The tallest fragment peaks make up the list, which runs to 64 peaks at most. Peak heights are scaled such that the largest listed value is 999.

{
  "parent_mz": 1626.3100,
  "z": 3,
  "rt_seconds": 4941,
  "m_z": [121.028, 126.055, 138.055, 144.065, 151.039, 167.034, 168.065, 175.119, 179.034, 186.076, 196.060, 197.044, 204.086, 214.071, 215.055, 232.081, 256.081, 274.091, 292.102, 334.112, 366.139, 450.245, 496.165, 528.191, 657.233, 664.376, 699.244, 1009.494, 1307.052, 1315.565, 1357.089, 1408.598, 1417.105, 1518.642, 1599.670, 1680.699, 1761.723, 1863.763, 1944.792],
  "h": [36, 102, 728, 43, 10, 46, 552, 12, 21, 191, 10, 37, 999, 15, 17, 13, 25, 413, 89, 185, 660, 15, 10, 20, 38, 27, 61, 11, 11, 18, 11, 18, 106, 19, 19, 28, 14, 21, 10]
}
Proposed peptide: TYQASYFYC(cam)DAN(HexNAc5Hex4NeuAc2)HTEDTIQFR isolated at M+1 - 0.90
Calculated monoisotopic mass: 4874.9170 Da; Share of listed intensity explained: 86%; Protein match: Lipocalin/cytosolic fatty-acid binding domain-containing protein (LOC100050100, A0A9L0RPN5); Position in protein: 61-81; Species: Equus caballus; Observed mass: 4875.908 Da (M+1 peak); Order not shown by the fragments: T1-H13, T14-D16, T17-I18, Q19-F20
Peaks accounted for: 138.055: ox HexNAc fragment | 144.065: ox HexNAc fragment | 168.065: ox HexNAc-2H2O | 175.119: y1 | 186.076: ox HexNAc-H2O | 204.086: ox HexNAc | 274.091: ox NeuAc-H2O | 292.102: ox NeuAc | 366.139: ox HexHexNAc | 450.245: y3 | 528.191: ox Hex2HexNAc | 657.233: ox HexHexNAcNeuAc | 664.376: y5 | 1009.494: y8 | 1315.565: Y0++ | 1417.105: Y1++ | 1518.642: Y2++ | 1599.670: Y3++ | 1680.699: Y4++ | 1761.723: Y5++

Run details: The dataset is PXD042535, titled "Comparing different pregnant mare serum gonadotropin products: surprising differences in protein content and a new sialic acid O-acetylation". organism=Equus caballus. Protease for the digest: trypsin. MS instrument: Q Exactive.